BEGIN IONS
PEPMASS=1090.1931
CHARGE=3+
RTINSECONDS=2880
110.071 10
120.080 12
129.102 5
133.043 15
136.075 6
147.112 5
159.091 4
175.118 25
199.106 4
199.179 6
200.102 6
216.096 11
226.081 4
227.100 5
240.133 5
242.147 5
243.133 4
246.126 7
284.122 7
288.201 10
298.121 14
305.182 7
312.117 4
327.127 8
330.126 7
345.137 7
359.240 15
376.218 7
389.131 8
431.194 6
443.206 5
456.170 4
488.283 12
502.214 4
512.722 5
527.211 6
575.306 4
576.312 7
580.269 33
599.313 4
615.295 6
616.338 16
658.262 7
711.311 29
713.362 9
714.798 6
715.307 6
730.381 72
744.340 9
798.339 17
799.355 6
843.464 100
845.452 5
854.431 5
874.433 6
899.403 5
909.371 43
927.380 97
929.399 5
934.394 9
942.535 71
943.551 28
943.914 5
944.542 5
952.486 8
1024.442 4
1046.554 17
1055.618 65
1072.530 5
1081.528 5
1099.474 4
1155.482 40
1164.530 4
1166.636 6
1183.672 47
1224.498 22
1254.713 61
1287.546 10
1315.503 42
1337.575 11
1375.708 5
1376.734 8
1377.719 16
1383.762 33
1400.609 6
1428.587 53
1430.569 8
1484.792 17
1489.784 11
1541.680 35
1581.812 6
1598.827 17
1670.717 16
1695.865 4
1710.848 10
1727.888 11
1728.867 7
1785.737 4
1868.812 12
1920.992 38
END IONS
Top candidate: [+42.0106]-ASEIHMSEPMC[+57.0215]LIENTEAQLVINQEALR [99%]
Modified residues: acetylation on the N-terminus and carbamidomethylation on C11; Formula: C137H226N38O48S3; Theoretical neutral mass: 3267.5574 Da; Precursor error: +0.0 ppm; Bonds covered: 25 of 27; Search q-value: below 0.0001; Stretches of unproven order: A1-E3
Marked peaks:
y1	175.118
y2	288.201
y3	359.240
y4	488.283
y5	616.338
y6	730.381
y7	843.464
y8	942.535
y9	1055.618
y10	1183.672
y11	1254.713
y12	1383.762
y13	1484.792
y14	1598.827
y15	1727.888
b3	330.126
b4	443.206
b5	580.269
b6	711.311
b7	798.339
b8	927.380
b9	1024.442
b9 2+	512.722
b10	1155.482
b11	1315.503
b11 2+	658.262
b12	1428.587
b12 2+	714.798
b13	1541.680
b14	1670.717
y5-NH3	599.313
y6-NH3	713.362
y10-NH3	1166.636
y14-NH3	1581.812
y15-NH3	1710.848
b3-H2O	312.117
b8-H2O	909.371
b16-H2O 2+	934.394
int(EP-CO)	199.106
int(AQ)	200.102
int(NT)	216.096
int(EP)	227.100
int(QL)	242.147
int(EI)	243.133
int(ENT-H2O)	327.127
int(ENT)	345.137
int(PMC[+57.0215])	389.131
int(PMC[+57.0215]L)	502.214
int(PMC[+57.0215]LI)	615.295
int(PMC[+57.0215]LIE)	744.340
immonium H	110.071
immonium C(cam)	133.043

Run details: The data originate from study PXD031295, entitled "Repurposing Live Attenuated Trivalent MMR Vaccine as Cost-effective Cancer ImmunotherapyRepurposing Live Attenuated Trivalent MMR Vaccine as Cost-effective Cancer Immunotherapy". The material is from Mus musculus. Sample details: strain: Hepa 1-6 syngeneic tumor; material: tumor tissue, formalin-fixed paraffin-embedded. The protein sample was treated with trypsin for digestion. MS/MS acquired on Orbitrap Exploris 480.